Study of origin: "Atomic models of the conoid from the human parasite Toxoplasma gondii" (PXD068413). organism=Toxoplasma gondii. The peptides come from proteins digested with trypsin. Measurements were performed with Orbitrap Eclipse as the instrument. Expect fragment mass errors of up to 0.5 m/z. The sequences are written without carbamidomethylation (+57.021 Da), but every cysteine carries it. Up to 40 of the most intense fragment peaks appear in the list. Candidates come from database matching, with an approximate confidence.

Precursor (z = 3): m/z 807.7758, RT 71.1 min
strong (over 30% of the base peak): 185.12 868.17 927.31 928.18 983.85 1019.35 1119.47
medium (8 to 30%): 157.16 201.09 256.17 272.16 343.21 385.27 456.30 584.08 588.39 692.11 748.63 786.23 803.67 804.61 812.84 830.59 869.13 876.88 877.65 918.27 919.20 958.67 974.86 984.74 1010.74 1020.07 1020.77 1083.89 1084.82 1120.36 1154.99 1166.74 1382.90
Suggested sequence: LAAEALTQQLTDAHQEIATLRK (confident)
Modifications: none
Monoisotopic mass: 2420.3023 Da
Error: +1.3 ppm
Cleavages seen: 14 of 21
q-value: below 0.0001
Source protein: Uncharacterized protein (TGME49_227000, S8F125)
Position in protein: 616-637
Protein's organism: Toxoplasma gondii
Measured neutral mass: 2420.306 Da
Stretches of unproven order: T11-D12, A13-H14, E16-I17, A18-K22
Matched peaks: [(927.31, "y16++"), (983.85, "y17++"), (1019.35, "y18++"), (1119.47, "y20++"), (185.12, "b2"), (876.88, "y15++"), (812.84, "y14++"), (157.16, "a2"), (584.08, "y10++"), (803.67, "y14-H2O++"), (1083.89, "y19++"), (692.11, "y12++"), (385.27, "b4"), (456.30, "b5"), (748.63, "y13++"), (256.17, "b3"), (1166.74, "y10"), (1154.99, "y21++"), (1382.90, "y12"), (958.67, "y8"), (588.39, "y5"), (830.59, "y7")]